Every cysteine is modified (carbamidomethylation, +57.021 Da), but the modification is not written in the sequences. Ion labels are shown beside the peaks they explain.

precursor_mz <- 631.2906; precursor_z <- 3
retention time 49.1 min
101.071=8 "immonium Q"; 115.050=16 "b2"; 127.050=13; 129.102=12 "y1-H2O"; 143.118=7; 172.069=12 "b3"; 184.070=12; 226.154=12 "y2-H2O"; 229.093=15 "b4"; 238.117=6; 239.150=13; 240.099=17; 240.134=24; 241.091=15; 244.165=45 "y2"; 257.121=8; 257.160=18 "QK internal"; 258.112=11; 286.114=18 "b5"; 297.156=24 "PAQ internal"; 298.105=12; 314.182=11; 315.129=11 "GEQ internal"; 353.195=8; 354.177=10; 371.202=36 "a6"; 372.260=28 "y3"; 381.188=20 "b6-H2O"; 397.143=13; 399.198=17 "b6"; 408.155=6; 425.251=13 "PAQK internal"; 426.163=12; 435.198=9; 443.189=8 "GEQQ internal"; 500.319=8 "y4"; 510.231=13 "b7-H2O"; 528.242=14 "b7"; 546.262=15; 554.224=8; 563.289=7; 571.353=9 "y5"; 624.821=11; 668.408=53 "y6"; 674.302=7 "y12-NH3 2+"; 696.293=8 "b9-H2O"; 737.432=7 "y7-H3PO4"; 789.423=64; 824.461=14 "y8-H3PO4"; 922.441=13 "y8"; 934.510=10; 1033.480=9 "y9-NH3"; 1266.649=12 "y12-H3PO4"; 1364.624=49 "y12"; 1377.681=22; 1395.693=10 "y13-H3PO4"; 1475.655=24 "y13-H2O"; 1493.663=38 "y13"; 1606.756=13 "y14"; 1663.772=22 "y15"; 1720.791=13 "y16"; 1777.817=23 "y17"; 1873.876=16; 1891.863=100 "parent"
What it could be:
  GGGGGLEGEQQSS[+79.9663]PAQKPK, fairly high
Theoretical neutral mass: 1890.8473 Da
Mass error: +1.4 ppm
Explained intensity: 68%
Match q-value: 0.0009
Observed mass: 1890.850 Da

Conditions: Experimental condition: organism: Physcomitrella patens. Peptides were generated by digestion with trypsin. The data come from TripleTOF 5600.